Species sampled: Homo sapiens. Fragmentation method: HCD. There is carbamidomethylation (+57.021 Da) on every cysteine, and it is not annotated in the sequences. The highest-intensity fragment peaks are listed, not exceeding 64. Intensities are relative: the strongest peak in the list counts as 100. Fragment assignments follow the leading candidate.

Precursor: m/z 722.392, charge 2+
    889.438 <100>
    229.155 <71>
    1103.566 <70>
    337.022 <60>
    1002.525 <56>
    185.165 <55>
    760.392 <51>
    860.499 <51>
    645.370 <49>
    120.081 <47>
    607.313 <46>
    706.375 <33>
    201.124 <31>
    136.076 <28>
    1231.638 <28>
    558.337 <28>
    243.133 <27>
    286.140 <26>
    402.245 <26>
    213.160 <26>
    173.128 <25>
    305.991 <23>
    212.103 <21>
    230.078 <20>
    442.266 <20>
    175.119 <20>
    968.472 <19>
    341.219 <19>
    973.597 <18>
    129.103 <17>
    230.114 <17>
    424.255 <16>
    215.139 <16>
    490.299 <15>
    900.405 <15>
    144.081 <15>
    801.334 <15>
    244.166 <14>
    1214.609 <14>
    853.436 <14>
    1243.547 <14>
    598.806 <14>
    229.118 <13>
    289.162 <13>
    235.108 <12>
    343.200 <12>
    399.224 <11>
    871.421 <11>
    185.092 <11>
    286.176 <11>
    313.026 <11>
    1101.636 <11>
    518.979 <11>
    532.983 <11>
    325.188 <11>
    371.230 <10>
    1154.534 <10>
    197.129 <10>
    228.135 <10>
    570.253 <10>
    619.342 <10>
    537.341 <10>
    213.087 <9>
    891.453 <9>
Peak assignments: 175.119 y1 | 289.162 y2 | 402.245 y3 | 558.337 y5 | 645.370 y6 | 760.392 y7 | 889.438 y8 | 1002.525 y9 | 1103.566 y10 | 1231.638 y11 | 213.160 b2 | 341.219 b3 | 442.266 b4 | 871.421 y8-H2O | 1214.609 y11-NH3 | 607.313 y11-H2O^2 | 424.255 b4-H2O | 537.341 b5-H2O | 185.165 a2 | 197.129 internal TL-H2O | 212.103 internal QT-H2O | 215.139 internal TL | 228.135 internal VQ | 230.114 internal QT | 243.133 internal LE | 325.188 internal QTL-H2O | 343.200 internal QTL
Candidates, best first: {"LVQTLEN(deam)SGVLNR": 0.99}
Modifications: deamidation on N7; Explained intensity: 51%; Protein: Centrosomal protein 43 (CEP43, O95684); Protein positions: 20-32; Precursor neutral mass: 1442.769 Da; Order not shown by the fragments: L1-V2, G9-V10